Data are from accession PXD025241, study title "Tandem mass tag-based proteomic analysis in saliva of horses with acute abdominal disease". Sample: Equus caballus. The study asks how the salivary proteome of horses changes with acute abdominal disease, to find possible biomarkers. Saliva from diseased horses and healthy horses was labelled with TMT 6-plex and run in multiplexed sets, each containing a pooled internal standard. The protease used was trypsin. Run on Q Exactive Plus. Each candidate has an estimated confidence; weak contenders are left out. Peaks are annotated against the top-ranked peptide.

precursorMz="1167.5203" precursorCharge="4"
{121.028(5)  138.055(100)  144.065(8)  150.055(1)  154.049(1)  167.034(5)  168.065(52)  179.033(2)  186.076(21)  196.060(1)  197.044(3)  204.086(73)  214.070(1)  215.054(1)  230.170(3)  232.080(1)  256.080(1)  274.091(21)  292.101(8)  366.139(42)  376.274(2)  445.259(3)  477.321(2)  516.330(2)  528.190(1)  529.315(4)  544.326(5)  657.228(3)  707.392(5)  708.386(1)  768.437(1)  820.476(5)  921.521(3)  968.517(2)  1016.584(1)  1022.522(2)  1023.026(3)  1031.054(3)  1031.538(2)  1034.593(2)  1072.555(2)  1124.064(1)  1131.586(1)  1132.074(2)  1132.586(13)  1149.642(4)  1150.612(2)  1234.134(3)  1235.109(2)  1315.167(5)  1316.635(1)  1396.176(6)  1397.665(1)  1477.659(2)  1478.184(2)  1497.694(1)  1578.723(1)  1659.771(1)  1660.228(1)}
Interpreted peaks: 138.055 (ox HexNAc fragment), 144.065 (ox HexNAc fragment), 168.065 (ox HexNAc-2H2O), 186.076 (ox HexNAc-H2O), 204.086 (ox HexNAc), 230.170 (whole tag), 366.139 (ox HexHexNAc), 376.274 (y1), 477.321 (y2), 528.190 (ox Hex2HexNAc), 529.315 (b3), 768.437 (y4), 968.517 (y6), 1031.054 (Y0^2), 1131.586 (y7), 1132.586 (Y1^2), 1234.134 (Y2^2), 1396.176 (Y4^2)
Assignment: (tmt)-ALDNSSLYAEYQTK(tmt) plus an N-glycan near 2604 Da; its composition is open, taking the precursor as the M+2 isotope peak (90%)